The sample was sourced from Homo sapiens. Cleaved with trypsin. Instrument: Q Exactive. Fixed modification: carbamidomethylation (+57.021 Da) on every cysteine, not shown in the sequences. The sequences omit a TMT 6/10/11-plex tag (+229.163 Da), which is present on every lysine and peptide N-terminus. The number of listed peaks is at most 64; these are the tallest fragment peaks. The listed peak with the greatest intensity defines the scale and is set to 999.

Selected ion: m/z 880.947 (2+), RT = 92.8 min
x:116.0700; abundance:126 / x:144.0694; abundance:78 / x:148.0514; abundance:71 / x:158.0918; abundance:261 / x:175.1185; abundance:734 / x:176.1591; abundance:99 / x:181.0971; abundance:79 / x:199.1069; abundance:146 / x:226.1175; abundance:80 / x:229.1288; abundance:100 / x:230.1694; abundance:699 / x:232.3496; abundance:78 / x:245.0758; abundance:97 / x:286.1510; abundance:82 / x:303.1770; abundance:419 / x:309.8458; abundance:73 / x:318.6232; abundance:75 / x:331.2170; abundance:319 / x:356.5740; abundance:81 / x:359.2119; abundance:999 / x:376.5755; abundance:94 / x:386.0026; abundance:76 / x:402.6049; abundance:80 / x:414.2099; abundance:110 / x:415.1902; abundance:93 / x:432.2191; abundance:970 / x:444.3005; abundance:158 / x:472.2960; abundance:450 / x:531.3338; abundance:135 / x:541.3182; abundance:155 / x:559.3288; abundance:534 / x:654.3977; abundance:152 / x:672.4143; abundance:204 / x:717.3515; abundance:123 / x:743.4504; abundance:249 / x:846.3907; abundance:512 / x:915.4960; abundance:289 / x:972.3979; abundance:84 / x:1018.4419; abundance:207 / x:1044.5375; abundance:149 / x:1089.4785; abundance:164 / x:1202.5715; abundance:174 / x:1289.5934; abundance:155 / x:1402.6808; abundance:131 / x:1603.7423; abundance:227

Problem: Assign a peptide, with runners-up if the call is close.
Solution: ELSLAGN[Deamidated]ELGDEGAR
Est. probability: 0.99

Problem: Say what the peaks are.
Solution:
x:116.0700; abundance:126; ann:unknown / x:144.0694; abundance:78; ann:unknown / x:148.0514; abundance:71; ann:unknown / x:158.0918; abundance:261; ann:y1-NH3 / x:175.1185; abundance:734; ann:y1 / x:176.1591; abundance:99; ann:unknown / x:181.0971; abundance:79; ann:unknown / x:199.1069; abundance:146; ann:unknown / x:226.1175; abundance:80; ann:unknown / x:229.1288; abundance:100; ann:y2-NH3 / x:230.1694; abundance:699; ann:cleaved tag / x:232.3496; abundance:78; ann:unknown / x:245.0758; abundance:97; ann:int. N[Deamidated]E / x:286.1510; abundance:82; ann:y3-NH3 / x:303.1770; abundance:419; ann:y3 / x:309.8458; abundance:73; ann:unknown / x:318.6232; abundance:75; ann:unknown / x:331.2170; abundance:319; ann:a1 / x:356.5740; abundance:81; ann:unknown / x:359.2119; abundance:999; ann:b1 / x:376.5755; abundance:94; ann:unknown / x:386.0026; abundance:76; ann:unknown / x:402.6049; abundance:80; ann:unknown / x:414.2099; abundance:110; ann:y4-H2O / x:415.1902; abundance:93; ann:y4-NH3 / x:432.2191; abundance:970; ann:y4 / x:444.3005; abundance:158; ann:a2 / x:472.2960; abundance:450; ann:b2 / x:531.3338; abundance:135; ann:a3 / x:541.3182; abundance:155; ann:b3-H2O / x:559.3288; abundance:534; ann:b3 / x:654.3977; abundance:152; ann:b4-H2O / x:672.4143; abundance:204; ann:b4 / x:717.3515; abundance:123; ann:y7 / x:743.4504; abundance:249; ann:b5 / x:846.3907; abundance:512; ann:y8 / x:915.4960; abundance:289; ann:b7 / x:972.3979; abundance:84; ann:unknown / x:1018.4419; abundance:207; ann:y10 / x:1044.5375; abundance:149; ann:b8 / x:1089.4785; abundance:164; ann:y11 / x:1202.5715; abundance:174; ann:y12 / x:1289.5934; abundance:155; ann:y13 / x:1402.6808; abundance:131; ann:y14 / x:1603.7423; abundance:227; ann:unknown